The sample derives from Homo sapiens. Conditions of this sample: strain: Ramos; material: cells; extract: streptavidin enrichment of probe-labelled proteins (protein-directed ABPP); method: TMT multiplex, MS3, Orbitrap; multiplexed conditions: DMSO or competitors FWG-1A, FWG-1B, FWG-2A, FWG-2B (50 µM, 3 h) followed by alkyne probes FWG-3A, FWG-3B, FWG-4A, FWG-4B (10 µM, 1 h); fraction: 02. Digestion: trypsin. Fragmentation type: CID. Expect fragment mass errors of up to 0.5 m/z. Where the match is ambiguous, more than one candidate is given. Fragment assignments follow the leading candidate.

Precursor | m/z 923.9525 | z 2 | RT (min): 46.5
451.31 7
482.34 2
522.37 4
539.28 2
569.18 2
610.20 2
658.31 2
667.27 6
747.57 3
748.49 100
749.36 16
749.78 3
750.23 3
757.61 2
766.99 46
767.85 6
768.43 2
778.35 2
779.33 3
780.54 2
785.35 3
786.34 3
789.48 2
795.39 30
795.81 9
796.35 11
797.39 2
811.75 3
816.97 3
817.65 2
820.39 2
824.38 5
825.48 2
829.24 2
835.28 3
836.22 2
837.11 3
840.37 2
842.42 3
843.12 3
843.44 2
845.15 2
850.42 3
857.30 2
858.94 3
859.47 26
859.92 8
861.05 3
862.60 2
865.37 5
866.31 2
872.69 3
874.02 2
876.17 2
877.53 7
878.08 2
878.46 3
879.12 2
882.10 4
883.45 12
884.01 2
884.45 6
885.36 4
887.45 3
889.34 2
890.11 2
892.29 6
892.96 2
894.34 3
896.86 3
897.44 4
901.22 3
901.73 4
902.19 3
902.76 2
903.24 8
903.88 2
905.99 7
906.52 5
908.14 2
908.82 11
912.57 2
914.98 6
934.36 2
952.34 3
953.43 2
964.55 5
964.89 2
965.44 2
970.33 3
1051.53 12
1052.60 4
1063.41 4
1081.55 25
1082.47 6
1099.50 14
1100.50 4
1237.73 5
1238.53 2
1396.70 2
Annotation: y1 +K[TMTpro] 451.31, y2 +A 522.37, y4 +PE 748.49, y5 +E 877.53, y6 +S 964.55, y7 +S 1051.53, y9 +GE 1237.73, y12++ +PPT 766.99, y13++ +G 795.39, y14++ +Q 859.92, b7 667.27, b9 +ES 883.45, b10 +S 970.33, b11 +E 1099.50, b14 +PEA 1396.70, b8-NH3 779.33, b9-H2O 865.37, b10-H2O 952.34, b11-H2O 1081.55, y4 isotope 749.36, y7 isotope 1052.60, b11 isotope 1100.50
Putative peptide: [Acetyl]-SQGPPTGESSEPEAK[TMTpro]
Match probability: 0.99
Modifications: acetylation on the N-terminus and a TMTpro tag on K15
Precursor error: -0.7 ppm
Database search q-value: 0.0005
Precursor neutral mass: 1845.890 Da